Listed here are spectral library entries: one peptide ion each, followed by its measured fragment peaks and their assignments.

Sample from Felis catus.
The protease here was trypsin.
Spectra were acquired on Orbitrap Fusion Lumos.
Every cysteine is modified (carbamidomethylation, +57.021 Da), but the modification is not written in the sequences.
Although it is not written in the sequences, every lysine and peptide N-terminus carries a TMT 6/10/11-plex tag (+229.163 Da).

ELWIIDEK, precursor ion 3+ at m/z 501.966
102.055 18 Imm-E
110.071 29
120.080 53
133.085 18
136.075 35
159.091 98 Imm-W
175.118 37
175.155 15
183.112 20
187.086 36
199.179 38 int II-CO
201.122 46 int ID-CO
217.081 43 int DE-CO
227.175 17 int II
229.117 52 int ID
230.169 214 tag ion
244.157 17 y2-H2O++
245.076 22 int DE
248.180 17
259.139 26
313.242 16
315.693 51
329.691 32
331.217 43 a1+
345.195 22
359.211 233 b1+
376.274 357 y1+
388.238 42
403.257 31
431.248 25
431.285 17
433.296 23
442.322 17
444.300 70 a2+
452.738 20
459.281 18
472.295 573 b2+
474.287 189
474.327 21
487.306 75 y2-H2O+
489.320 20
505.317 428 y2+
529.317 49
541.317 36
602.334 49 y3-H2O+
614.391 54
620.343 835 y3+
630.378 183 a3+
642.399 43
657.382 20
658.374 999 b3+
671.368 43
672.372 92
715.417 21 y4-H2O+
729.435 16
733.426 242 y4+
743.464 65 a4+
757.462 37
769.499 17
771.457 449 b4+
784.452 19
785.456 90
999.568 18 b6+
1000.569 20 b6+ 13C
Confidence: 0.99